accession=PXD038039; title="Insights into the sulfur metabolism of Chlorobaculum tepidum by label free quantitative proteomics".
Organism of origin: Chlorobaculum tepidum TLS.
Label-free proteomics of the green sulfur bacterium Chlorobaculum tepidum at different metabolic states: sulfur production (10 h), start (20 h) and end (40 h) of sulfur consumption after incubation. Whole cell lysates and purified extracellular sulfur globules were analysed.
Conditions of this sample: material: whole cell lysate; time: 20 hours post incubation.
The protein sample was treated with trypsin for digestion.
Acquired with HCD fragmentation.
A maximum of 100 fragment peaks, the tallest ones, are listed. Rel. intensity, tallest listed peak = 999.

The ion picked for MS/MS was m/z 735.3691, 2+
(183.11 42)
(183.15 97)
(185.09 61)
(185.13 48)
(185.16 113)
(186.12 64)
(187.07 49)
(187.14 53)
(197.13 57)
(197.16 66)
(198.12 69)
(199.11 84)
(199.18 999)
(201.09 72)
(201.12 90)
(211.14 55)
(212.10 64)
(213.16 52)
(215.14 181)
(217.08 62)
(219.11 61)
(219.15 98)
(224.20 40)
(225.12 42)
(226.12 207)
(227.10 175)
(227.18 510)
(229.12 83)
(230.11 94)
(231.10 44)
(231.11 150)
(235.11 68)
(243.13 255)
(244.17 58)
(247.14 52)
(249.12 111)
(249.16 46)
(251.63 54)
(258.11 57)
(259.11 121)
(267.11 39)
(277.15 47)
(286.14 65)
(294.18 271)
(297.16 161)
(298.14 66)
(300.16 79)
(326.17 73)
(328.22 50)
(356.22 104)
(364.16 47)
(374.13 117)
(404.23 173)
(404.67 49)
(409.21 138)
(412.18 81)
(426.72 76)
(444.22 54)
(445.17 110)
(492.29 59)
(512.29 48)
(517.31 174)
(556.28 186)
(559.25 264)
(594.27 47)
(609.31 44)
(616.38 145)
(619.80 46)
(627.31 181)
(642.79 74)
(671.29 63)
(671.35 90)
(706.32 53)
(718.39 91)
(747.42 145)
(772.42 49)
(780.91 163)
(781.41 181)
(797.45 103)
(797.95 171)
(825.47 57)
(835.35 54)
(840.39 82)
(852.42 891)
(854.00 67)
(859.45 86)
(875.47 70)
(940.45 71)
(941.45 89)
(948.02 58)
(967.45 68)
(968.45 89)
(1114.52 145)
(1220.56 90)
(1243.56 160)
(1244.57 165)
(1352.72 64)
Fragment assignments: 294.18 [y2], 409.21 [y3], 556.28 [y4], 627.31 [y5], 852.42 [y7], 426.72 [y7^2], 967.45 [y8], 1114.52 [y9], 1243.56 [y10], 227.18 [b2], 356.22 [b3], 277.15 [y2-NH3], 199.18 [a2], 328.22 [a3], 297.16 [PQA internal], 412.18 [DPQA internal], 444.22 [PQAF internal], 559.25 [PQAFD internal], 706.32 [PQAFDF internal], 1244.57 [y10 iso1]
Top hit: LLEFDPQAFDFK (confidence 99%)
Chemical formula: C71H100N14O20 | Precursor error: -0.1 ppm | Bonds covered: 8 of 11 | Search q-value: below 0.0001 | Species: Chlorobaculum tepidum | Observed mass: 1468.724 Da | Order taken from the database: P6-Q7, F11-K12